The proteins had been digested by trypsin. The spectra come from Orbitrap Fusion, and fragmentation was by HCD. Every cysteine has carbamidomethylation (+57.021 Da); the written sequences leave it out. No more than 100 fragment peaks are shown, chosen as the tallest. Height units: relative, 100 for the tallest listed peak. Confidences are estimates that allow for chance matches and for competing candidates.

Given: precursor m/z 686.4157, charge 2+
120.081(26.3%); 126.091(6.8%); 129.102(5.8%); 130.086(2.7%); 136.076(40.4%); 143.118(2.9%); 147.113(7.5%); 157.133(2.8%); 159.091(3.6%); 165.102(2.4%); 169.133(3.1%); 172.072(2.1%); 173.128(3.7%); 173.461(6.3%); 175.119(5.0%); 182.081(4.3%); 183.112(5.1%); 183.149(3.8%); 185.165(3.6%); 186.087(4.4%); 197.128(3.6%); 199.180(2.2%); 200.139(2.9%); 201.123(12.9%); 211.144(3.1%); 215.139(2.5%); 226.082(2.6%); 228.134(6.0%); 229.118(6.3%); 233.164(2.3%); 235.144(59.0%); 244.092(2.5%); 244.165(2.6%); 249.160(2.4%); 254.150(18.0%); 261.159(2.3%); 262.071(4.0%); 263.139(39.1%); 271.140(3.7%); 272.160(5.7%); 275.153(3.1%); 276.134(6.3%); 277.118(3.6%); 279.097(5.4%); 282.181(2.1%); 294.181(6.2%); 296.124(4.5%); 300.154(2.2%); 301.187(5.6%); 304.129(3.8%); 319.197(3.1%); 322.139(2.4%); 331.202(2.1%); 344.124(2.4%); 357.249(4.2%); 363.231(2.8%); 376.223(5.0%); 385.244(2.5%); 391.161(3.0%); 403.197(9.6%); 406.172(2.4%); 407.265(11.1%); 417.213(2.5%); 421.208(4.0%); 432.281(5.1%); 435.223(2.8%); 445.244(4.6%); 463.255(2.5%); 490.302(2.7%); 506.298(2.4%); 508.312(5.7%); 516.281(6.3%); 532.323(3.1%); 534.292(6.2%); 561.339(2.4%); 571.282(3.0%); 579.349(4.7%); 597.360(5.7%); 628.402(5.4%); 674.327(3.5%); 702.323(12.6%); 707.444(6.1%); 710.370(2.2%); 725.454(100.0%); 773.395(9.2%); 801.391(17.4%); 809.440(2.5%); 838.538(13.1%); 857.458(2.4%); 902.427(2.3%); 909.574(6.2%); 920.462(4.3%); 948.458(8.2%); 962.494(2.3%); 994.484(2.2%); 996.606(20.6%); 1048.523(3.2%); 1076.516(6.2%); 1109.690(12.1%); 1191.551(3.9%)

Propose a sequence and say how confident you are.
YVISAIPPVLTAK (99%)

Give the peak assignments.
129.10	y1-H2O
130.09	y1-NH3
136.08	imm(Y)
147.11	y1
169.13	internal-PV-CO
183.15	internal-IP-CO
197.13	internal-PV
200.14	y2-H2O
201.12	y2-NH3
211.14	internal-IP
215.14	internal-LT
235.14	a2
254.15	internal-ISA-H2O
263.14	b2
272.16	internal-ISA
282.18	internal-AIP
294.18	internal-PPV
301.19	y3-H2O
319.20	y3
363.23	y7++
376.22	b3
385.24	internal-ISAI
407.27	internal-IPPV
432.28	y4
445.24	b4-H2O
463.26	b4
506.30	a5
508.31	internal-PPVLT
516.28	b5-H2O
534.29	b5
579.35	internal-PPVLTA
628.40	y6
707.44	y7-H2O
725.45	y7
838.54	y8
909.57	y9
996.61	y10
1109.69	y11

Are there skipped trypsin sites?
Count: 0.